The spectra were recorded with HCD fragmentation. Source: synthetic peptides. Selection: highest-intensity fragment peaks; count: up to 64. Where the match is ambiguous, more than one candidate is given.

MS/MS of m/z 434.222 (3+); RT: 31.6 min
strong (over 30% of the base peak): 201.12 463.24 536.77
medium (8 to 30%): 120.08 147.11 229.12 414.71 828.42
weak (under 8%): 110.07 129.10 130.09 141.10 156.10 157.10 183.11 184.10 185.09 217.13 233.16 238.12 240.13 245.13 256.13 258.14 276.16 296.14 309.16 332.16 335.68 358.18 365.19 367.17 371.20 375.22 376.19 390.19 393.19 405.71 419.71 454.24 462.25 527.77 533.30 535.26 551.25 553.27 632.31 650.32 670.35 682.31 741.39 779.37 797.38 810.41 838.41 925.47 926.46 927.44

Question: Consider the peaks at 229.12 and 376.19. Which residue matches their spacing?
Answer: It works out to 147.07, which fits phenylalanine (F) (residue mass 147.07).

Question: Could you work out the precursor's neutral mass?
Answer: The m/z less the proton mass (1.00728), all multiplied by 3, is 1299.644 Da.

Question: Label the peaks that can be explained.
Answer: y1 147.11; y2 276.16; y3 375.22; y4 462.25; y5 533.30; y6 670.35; y6^2 335.68; y7 741.39; y7^2 371.20; y8 828.42; y8^2 414.71; y9 925.47; y9^2 463.24; y9^3 309.16; y10^2 536.77; y10^3 358.18; b2 229.12; b3 376.19; y1-18 129.10; y1-17 130.09; y2-18 258.14; y8-18 810.41; y8-18^2 405.71; y9-18^2 454.24; y10-18^2 527.77; a2 201.12; int. PS-28 157.10; int. PS 185.09; int. FP-28 217.13; int. PSA-18 238.12; int. FP 245.13; int. PSA 256.13; int. SAH 296.14; int. FPS 332.16; int. SAHA 367.17; int. PSAH 393.19; int. PSAHAS 551.25; immonium H 110.07; immonium F 120.08

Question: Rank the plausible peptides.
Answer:
1. DIFPSAHASVEK (prob. 99%)